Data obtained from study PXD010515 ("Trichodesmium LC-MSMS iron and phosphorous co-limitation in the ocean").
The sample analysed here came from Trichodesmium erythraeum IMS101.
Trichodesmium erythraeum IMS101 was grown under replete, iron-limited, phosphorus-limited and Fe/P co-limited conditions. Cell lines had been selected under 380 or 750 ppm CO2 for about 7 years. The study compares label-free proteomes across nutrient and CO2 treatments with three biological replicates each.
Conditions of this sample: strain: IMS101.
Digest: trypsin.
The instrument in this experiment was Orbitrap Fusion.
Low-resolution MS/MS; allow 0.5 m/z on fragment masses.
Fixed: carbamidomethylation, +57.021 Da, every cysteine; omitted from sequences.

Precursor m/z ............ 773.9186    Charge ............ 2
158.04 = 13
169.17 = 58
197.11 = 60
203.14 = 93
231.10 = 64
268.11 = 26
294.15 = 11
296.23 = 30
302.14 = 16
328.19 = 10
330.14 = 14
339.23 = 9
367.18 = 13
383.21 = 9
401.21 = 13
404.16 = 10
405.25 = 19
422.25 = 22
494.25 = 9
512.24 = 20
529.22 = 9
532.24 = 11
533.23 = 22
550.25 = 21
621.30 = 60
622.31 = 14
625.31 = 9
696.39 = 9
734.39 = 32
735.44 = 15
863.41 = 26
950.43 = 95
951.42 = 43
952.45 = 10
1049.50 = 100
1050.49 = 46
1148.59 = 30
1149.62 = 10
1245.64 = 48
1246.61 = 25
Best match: MVAPVVSEIAQQFK
Confidence in the match: 0.99
Monoisotopic mass: 1545.8225 Da
Bond coverage: 11 of 13
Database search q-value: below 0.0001
From protein: Thioredoxin (Tery_3311, Q10ZA9)
Location: 46-59
Species: Trichodesmium erythraeum
Neutral mass: 1545.823 Da
Residues whose order the peaks leave open: M1-V2, F13-K14
Peaks accounted for: 294.15: y2 | 422.25: y3 | 550.25: y4 | 621.30: y5 | 734.39: y6 | 863.41: y7 | 950.43: y8 | 1049.50: y9 | 1148.59: y10 | 1245.64: y11 | 231.10: b2 | 302.14: b3 | 404.16: y3-H2O | 405.25: y3-NH3 | 532.24: y4-H2O | 533.23: y4-NH3 | 203.14: a2 | 622.31: y5 iso1 | 735.44: y6 iso1 | 951.42: y8 iso1 | 1050.49: y9 iso1 | 1149.62: y10 iso1 | 1246.61: y11 iso1